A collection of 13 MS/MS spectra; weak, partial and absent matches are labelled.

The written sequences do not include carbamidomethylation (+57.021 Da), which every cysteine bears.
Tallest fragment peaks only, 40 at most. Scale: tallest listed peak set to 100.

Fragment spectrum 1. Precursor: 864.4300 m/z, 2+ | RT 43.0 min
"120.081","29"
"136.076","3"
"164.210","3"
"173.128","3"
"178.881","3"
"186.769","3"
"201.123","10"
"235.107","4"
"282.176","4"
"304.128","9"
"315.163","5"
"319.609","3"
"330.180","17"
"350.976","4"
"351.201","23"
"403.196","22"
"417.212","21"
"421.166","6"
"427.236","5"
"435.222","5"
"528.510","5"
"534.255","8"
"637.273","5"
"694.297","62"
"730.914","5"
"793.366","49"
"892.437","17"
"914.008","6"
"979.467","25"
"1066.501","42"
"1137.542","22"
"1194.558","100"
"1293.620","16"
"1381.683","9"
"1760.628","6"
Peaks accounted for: 637.273 y7 | 694.297 y8 +G | 793.366 y9 +V | 892.437 y10 +V | 979.467 y11 +S | 1066.501 y12 +S | 1137.542 y13 +A | 1194.558 y14 +G | 1293.620 y15 +V | 201.123 b2 +IS | 435.222 b4 +FS | 330.180 b3-H2O | 417.212 b4-H2O | 173.128 a2 | 235.107 SF internal | 315.163 SVGA internal | 120.081 Imm-F
Sequence: ISFSVGASSVVGSGGSSDK
Confidence: 99%

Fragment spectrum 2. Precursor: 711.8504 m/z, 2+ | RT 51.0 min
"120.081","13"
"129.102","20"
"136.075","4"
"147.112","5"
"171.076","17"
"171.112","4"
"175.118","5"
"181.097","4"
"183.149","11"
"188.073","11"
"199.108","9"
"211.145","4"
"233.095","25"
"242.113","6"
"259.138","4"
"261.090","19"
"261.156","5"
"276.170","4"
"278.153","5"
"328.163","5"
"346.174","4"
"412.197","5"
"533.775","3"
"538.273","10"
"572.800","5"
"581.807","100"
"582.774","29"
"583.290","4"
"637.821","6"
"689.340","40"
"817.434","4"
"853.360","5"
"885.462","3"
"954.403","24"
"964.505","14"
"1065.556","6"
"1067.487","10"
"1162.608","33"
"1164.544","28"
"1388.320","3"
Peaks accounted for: 147.112 y1 +K | 278.153 y2 +M | 689.340 y5 +PWQ | 817.434 y6 +K | 964.505 y7 +F | 1065.556 y8 +T | 1162.608 y9 +P | 581.807 y9²⁺ | 261.090 b2 +ME | 129.102 y1-H2O | 572.800 y9-H2O²⁺ | 637.821 y10-NH3²⁺ | 233.095 a2 | 171.112 PT-CO internal | 181.097 PT-H2O internal | 199.108 PT internal | 276.170 FK internal | 328.163 PTF-H2O internal | 346.174 PTF internal | 412.197 PWQ internal | 120.081 Imm-F
Sequence: MEPTFKPWQMK
Confidence: 99%

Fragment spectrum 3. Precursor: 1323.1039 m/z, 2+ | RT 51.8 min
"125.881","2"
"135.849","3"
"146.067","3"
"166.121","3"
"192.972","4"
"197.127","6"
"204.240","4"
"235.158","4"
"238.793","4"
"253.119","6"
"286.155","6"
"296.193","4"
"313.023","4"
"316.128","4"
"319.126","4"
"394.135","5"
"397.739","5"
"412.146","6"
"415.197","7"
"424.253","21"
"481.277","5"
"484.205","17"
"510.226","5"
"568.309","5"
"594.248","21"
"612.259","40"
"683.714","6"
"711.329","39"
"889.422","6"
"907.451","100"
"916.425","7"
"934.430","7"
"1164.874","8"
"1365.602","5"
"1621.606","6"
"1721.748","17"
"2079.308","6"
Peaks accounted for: 253.119 y2 +SF | 484.205 y5 +GSS | 612.259 y6 +Q | 711.329 y7 +V | 907.451 y9 +PV | 286.155 b2 +VW | 415.197 b3 +E | 594.248 y6-H2O | 934.430 b8-H2O | 197.127 PV internal | 316.128 WE internal | 319.126 GSSS internal | 424.253 PVVQ internal | 481.277 PVVQG internal | 568.309 PVVQGS internal
Sequence: VWEYSSSIQNSDNDLPVVQGSSSF
Confidence: 90%

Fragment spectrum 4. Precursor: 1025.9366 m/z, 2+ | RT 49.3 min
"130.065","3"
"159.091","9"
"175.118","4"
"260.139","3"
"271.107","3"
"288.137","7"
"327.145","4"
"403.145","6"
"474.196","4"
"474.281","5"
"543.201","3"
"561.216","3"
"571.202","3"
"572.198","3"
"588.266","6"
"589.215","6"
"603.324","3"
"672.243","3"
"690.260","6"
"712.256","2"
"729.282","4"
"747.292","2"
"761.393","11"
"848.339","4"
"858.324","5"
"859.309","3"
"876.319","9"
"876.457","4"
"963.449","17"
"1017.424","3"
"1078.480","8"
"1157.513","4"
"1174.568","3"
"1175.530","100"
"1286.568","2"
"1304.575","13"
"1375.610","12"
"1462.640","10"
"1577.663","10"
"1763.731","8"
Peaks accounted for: 175.118 y1 +R | 474.281 y3 +WI | 603.324 y4 +E | 761.393 y6 +SA | 963.449 y8 +SD | 1078.480 y9 +N[Deamidated] | 1175.530 y10 +P | 588.266 y10²⁺ | 1304.575 y11 +E | 1375.610 y12 +A | 1462.640 y13 +S | 1577.663 y14 +D | 1763.731 y16 +GE | 288.137 b2 +WT | 474.196 b4 +GE | 747.292 b7 +DSA | 1157.513 y10-H2O | 1286.568 y11-H2O | 327.145 b3-H2O | 729.282 b7-H2O | 858.324 b8-H2O | 260.139 a2 | 1017.424 precursor-NH3²⁺ | 403.145 TGED internal | 159.091 Imm-W
Sequence: WTGEDSAEPN[Deamidated]SDSAEWIR
Confidence: 99%

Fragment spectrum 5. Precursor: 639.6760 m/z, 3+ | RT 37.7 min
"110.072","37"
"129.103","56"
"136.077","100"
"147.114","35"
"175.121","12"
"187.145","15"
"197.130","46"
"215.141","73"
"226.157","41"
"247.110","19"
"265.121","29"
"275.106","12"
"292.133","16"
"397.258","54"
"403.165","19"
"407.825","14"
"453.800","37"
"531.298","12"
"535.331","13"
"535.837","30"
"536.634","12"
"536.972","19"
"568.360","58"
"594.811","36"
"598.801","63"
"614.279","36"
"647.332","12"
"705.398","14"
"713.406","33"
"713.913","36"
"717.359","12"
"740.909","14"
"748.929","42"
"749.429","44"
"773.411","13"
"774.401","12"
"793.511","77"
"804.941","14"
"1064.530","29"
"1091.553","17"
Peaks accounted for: 175.121 y1 +R | 568.360 y5 | 793.511 y7 +PK | 397.258 y7²⁺ | 453.800 y8²⁺ +I | 535.331 y9²⁺ +Y | 713.406 y12²⁺ +NNQ | 748.929 y13²⁺ +A | 275.106 b2-H2O | 403.165 b3-H2O | 265.121 a2 | 136.077 Imm-Y | 713.913 y12²⁺ M+1 | 749.429 y13²⁺ M+1
Sequence: EYQANNQYIPKPKPAR
Confidence: 90%

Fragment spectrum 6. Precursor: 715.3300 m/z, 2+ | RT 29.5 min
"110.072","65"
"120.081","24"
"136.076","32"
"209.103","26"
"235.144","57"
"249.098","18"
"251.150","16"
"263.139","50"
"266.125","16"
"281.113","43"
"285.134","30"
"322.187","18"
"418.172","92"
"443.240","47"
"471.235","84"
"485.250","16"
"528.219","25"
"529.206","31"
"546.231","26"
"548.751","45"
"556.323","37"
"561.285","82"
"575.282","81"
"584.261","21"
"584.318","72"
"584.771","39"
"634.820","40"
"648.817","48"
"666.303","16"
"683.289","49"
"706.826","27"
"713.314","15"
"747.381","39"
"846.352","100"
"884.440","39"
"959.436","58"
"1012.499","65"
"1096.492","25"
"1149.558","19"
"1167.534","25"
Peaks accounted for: 281.113 y2 +FD | 418.172 y3 +H | 546.231 y4 +Q | 683.289 y5 +H | 846.352 y6 +Y | 959.436 y7 +I | 1096.492 y8 +H | 548.751 y8²⁺ | 1167.534 y9 +A | 263.139 b2 +VY | 471.235 b4 +AH | 584.318 b5 +I | 747.381 b6 +Y | 884.440 b7 +H | 1012.499 b8 +Q | 1149.558 b9 +H | 575.282 b9²⁺ | 648.817 b10²⁺ +F | 528.219 y4-H2O | 529.206 y4-NH3 | 235.144 a2 | 443.240 a4 | 556.323 a5 | 706.826 precursor-NH3²⁺ | 209.103 AH internal | 251.150 HI internal | 266.125 HQ internal | 285.134 HF internal | 322.187 AHI internal | 485.250 YAHI internal | 110.072 Imm-H | 120.081 Imm-F | 136.076 Imm-Y
Sequence: VYAHIYHQHFD
Confidence: 90%

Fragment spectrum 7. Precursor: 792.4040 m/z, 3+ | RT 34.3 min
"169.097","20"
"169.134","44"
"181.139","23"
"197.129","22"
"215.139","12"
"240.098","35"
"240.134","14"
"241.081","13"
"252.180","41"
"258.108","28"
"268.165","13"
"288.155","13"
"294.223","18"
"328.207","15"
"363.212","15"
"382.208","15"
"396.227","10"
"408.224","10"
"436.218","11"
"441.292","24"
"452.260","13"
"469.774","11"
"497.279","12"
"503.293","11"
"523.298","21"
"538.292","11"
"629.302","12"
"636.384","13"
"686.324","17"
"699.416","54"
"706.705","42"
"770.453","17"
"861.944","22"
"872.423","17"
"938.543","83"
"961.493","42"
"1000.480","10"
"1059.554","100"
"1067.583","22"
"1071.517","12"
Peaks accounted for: 503.293 y4 | 699.416 y6 +PV | 770.453 y7 +A | 938.543 y9 +PA | 469.774 y9²⁺ | 1067.583 y10 +E | 861.944 y16²⁺ | 961.493 y18²⁺ +AQ | 1059.554 y20²⁺ +PV | 706.705 y20³⁺ | 258.108 b2 +Q[Deamidated]Q | 240.098 b2-H2O | 241.081 b2-NH3 | 436.218 b4-H2O | 169.097 PA internal | 169.134 PV-CO internal | 197.129 PV internal | 240.134 PAA internal | 268.165 PVA internal | 396.227 QPVA internal
Sequence: Q[Deamidated]QPVAQSYGGYKEPAAPVSIQR
Confidence: 70%
Not ruled out: QQ[Deamidated]PVAQSYGGYKEPAAPVSIQR (confidence 20%)
Too few site-determining ions to place the modification firmly.

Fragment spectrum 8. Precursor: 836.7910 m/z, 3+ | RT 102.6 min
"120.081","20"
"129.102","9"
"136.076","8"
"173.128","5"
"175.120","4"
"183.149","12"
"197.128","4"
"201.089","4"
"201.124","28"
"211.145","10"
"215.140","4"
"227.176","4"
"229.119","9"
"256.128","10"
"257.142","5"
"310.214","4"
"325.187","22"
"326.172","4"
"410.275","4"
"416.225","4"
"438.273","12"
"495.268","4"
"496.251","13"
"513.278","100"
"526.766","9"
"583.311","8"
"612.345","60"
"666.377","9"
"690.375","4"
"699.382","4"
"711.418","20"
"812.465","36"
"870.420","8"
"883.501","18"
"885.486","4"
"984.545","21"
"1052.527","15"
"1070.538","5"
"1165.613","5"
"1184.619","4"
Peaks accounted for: 175.120 y1 +R | 416.225 y4 +PSG | 513.278 y5 +P | 257.142 y5²⁺ | 612.345 y6 +V | 711.418 y7 +V | 812.465 y8 +T | 883.501 y9 +A | 984.545 y10 +T | 229.119 b2 +DI | 326.172 b3 +P | 666.377 b6 +INI | 495.268 y5-H2O | 496.251 y5-NH3 | 201.124 a2 | 183.149 IP-CO internal | 197.128 VP internal | 211.145 IP internal | 215.140 LT internal | 227.176 LL internal | 325.187 PIN internal | 438.273 IPIN internal
Sequence: DIPINISETDLSLLTATVVPPSGR
Confidence: 90%

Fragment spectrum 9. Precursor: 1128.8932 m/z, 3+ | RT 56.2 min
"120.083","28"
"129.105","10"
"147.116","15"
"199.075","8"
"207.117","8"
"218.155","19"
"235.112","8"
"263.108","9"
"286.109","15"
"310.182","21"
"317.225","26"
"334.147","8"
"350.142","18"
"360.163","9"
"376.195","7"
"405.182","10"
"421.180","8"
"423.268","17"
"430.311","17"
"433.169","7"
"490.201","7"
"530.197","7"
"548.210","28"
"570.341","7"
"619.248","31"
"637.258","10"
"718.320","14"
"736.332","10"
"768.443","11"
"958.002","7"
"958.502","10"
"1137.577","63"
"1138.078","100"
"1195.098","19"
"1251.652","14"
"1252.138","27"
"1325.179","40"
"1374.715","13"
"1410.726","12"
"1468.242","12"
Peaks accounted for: 958.002 y17²⁺ | 1137.577 y20²⁺ +PFD | 1195.098 y21²⁺ +D | 1251.652 y22²⁺ +L | 1325.179 y23²⁺ +F | 1374.715 y24²⁺ +V | 637.258 b6 | 736.332 b7 +V | 199.075 b2-H2O | 286.109 b3-H2O | 433.169 b4-H2O | 548.210 b5-H2O | 619.248 b6-H2O | 718.320 b7-H2O | 120.083 Imm-F | 958.502 y17²⁺ M+1 | 1138.078 y20²⁺ M+1
Sequence: ESSFDAVFLDPFDN[Deamidated]CGLIVAKYFSLPSVVF
Confidence: 60%

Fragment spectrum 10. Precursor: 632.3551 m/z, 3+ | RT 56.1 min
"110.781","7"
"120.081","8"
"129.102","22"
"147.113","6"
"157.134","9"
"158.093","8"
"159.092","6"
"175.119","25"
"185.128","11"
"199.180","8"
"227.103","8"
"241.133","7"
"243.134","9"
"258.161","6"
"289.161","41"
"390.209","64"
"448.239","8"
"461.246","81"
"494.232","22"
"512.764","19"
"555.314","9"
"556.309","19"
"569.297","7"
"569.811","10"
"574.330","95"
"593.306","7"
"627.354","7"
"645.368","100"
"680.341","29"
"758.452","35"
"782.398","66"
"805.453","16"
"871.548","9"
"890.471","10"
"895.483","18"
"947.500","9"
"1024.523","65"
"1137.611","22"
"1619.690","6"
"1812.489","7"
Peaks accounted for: 175.119 y1 +R | 289.161 y3 +GG | 390.209 y4 +T | 461.246 y5 +A | 574.330 y6 +I | 645.368 y7 +A | 758.452 y8 +I | 871.548 y9 +L | 782.398 b7 | 895.483 b8 +I | 448.239 b8²⁺ | 1024.523 b9 +E | 512.764 b9²⁺ | 1137.611 b10 +L | 158.093 y1-NH3 | 627.354 y7-H2O | 241.133 b4-H2O²⁺ | 157.134 IA-CO internal | 185.128 IA internal | 227.103 PE internal | 243.134 EI internal | 159.092 Imm-W
Sequence: RWVGGPEIELIAIATGGR
Confidence: 99%

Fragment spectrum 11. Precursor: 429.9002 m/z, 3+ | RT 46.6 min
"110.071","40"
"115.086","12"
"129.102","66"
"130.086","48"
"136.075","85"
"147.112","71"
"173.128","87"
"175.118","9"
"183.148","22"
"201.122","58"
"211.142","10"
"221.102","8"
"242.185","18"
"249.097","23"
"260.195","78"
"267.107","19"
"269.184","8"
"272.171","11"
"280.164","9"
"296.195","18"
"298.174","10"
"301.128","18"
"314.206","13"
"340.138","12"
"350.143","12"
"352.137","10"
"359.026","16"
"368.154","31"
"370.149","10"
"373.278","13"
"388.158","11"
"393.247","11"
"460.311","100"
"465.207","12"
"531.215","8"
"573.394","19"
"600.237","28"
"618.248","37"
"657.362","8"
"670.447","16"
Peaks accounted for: 147.112 y1 +K | 260.195 y2 +L | 373.278 y3 +L | 460.311 y4 +S | 573.394 y5 +L | 670.447 y6 +P | 368.154 b3 +TEH | 531.215 b4 +Y | 618.248 b5 +S | 129.102 y1-H2O | 130.086 y1-NH3 | 242.185 y2-H2O | 350.143 b3-H2O | 600.237 b5-H2O | 173.128 LS-CO internal | 183.148 PL-CO internal | 201.122 LS internal | 211.142 PL internal | 249.097 EH-H2O internal | 267.107 EH internal | 280.164 SPL-H2O internal | 296.195 LSL-H2O internal | 298.174 SPL internal | 301.128 HY internal | 314.206 LSL internal | 370.149 HYS-H2O internal | 388.158 HYS internal | 110.071 Imm-H | 136.075 Imm-Y
Sequence: TEHYSPLSLLK
Confidence: 99%

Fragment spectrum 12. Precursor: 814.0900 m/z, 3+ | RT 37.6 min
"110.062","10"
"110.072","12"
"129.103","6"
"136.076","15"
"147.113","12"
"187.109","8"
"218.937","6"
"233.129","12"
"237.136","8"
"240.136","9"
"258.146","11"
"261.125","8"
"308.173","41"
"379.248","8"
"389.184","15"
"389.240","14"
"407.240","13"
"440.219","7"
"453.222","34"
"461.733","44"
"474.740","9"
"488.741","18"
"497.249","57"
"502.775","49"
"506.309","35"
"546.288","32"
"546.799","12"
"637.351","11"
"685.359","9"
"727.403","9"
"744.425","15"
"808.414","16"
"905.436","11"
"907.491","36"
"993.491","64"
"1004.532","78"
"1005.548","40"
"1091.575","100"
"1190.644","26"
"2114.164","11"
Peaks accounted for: 147.113 y1 +K | 389.240 y3 +IE | 744.425 y6 +QQV | 907.491 y7 +Y | 502.775 y8²⁺ +P | 1091.575 y9 +S | 546.288 y9²⁺ | 1190.644 y10 +V | 258.146 b2 +[Acetyl]-SK | 129.103 y1-H2O | 727.403 y6-NH3 | 240.136 b2-H2O | 808.414 precursor-NH3³⁺ | 187.109 VS internal | 233.129 PY-CO internal | 237.136 HV internal | 261.125 PY internal | 308.173 LGH internal | 389.184 PYQ internal | 407.240 LGHV internal | 110.072 Imm-H | 136.076 Imm-Y
Sequence: [Acetyl]-SKLGHVVMGNNAVSPYQQVIEK
Confidence: 90%

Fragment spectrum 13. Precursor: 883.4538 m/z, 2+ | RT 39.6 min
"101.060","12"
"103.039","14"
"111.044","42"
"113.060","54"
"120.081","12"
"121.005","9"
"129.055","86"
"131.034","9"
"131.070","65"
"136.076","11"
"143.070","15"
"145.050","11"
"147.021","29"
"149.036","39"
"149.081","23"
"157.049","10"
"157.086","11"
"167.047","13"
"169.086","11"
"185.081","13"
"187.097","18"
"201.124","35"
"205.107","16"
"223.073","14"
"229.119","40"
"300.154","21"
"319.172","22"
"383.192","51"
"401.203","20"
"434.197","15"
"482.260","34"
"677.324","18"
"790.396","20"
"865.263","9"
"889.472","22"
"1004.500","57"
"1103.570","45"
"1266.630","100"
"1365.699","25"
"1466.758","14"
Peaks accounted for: 434.197 y4 | 677.324 y6 +KD | 790.396 y7 +L | 889.472 y8 +V | 1004.500 y9 +D | 1103.570 y10 +V | 1266.630 y11 +Y | 1365.699 y12 +V | 1466.758 y13 +T | 229.119 b2 +DL | 300.154 b3 +A | 401.203 b4 +T | 383.192 b4-H2O | 482.260 b5-H2O | 201.124 a2 | 136.076 Imm-Y
Sequence: DLATVYVDVLKDSGRD
Confidence: 99%

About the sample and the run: The sample was prepared from Homo sapiens. Acquired with HCD fragmentation.